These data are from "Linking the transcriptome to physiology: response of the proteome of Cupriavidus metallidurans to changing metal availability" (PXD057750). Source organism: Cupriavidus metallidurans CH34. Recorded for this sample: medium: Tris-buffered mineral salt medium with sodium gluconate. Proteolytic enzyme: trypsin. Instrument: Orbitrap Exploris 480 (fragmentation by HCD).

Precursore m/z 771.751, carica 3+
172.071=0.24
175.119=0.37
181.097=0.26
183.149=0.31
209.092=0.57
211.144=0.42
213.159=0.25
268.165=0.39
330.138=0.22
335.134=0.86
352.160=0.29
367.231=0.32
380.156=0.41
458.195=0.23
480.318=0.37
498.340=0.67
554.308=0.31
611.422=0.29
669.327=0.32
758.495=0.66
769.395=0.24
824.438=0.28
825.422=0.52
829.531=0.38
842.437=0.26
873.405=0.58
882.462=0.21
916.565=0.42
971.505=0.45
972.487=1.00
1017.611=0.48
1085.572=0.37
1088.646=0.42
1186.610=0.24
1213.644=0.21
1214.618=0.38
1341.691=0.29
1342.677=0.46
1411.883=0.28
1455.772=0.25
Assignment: (pyro)-QPGNPGIVLIQEIFGVNEHIR
Match probability: 90%
Modifications: cyclisation to pyroglutamate on the N-terminus
Chemical formula: C105H165N29O30
Calculated monoisotopic mass: 2312.2277 Da
Matched intensity: 30%
Backbone bonds with an ion: 7 of 20
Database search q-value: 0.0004
Protein: Carboxymethylenebutenolidase (Dienelactone) hydrolase (DLH) (Rmet_3645, Q1LH59)
Protein's organism: Cupriavidus metallidurans
Marked peaks:
172.071=0.24 ?
175.119=0.37 y1
181.097=0.26 a2
183.149=0.31 ?
209.092=0.57 b2
211.144=0.42 ?
213.159=0.25 ?
268.165=0.39 internal PGI
330.138=0.22 ?
335.134=0.86 ?
352.160=0.29 a4
367.231=0.32 internal PGIV
380.156=0.41 b4
458.195=0.23 ?
480.318=0.37 internal PGIVL
498.340=0.67 ?
554.308=0.31 y4
611.422=0.29 ?
669.327=0.32 ?
758.495=0.66 ?
769.395=0.24 ?
824.438=0.28 y7
825.422=0.52 ?
829.531=0.38 ?
842.437=0.26 b9-NH3
873.405=0.58 ?
882.462=0.21 ?
916.565=0.42 ?
971.505=0.45 y8
972.487=1.00 ?
1017.611=0.48 ?
1085.572=0.37 ?
1088.646=0.42 ?
1186.610=0.24 ?
1213.644=0.21 ?
1214.618=0.38 ?
1341.691=0.29 y11
1342.677=0.46 ?
1411.883=0.28 ?
1455.772=0.25 ?
Probable co-eluting peptide: SNQQPTIIYTLTDEAPLLATSAFLPIIR (4+), giving b3 330.138, y4 498.340, y5 611.422, y6 758.495, y7 829.531, b8 882.462, y8 916.565, y9 1017.611, y10 1088.646